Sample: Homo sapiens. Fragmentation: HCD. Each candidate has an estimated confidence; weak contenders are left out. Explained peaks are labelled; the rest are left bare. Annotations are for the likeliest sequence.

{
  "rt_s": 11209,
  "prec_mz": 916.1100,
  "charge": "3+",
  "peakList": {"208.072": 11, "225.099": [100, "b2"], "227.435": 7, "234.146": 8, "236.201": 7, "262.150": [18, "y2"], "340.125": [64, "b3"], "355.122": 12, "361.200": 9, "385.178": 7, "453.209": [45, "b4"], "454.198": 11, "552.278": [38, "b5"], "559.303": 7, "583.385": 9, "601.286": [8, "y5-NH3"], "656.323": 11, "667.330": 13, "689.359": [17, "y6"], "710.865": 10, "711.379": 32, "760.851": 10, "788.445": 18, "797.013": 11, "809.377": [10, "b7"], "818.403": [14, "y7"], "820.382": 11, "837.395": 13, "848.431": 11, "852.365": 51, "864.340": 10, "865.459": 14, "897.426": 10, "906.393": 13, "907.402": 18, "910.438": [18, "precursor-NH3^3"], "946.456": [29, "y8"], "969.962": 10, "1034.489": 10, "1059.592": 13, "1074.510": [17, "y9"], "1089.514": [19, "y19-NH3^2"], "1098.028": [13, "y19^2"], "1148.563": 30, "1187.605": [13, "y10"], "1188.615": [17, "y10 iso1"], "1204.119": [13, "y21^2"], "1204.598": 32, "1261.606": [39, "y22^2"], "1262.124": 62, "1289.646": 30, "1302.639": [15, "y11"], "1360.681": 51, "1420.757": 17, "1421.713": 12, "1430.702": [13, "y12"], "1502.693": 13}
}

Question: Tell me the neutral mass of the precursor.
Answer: 2745.308 Da; that is (m/z − 1.00728) times 3.

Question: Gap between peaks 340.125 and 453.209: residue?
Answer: The interval measures 113.084 and matches leucine or isoleucine (L/I), residue mass 113.084.

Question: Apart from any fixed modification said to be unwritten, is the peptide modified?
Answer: None to report.

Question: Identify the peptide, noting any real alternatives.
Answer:
- SHDLVQEAIDHAQDLQQEANELSR (high, 99%)

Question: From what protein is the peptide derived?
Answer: Laminin subunit alpha-4 (LAMA4, Q16363), residues 583 to 606.

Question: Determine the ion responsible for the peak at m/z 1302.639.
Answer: m/z 1302.639 is y11: the last 11 residues (DLQQEANELSR), charge 1+.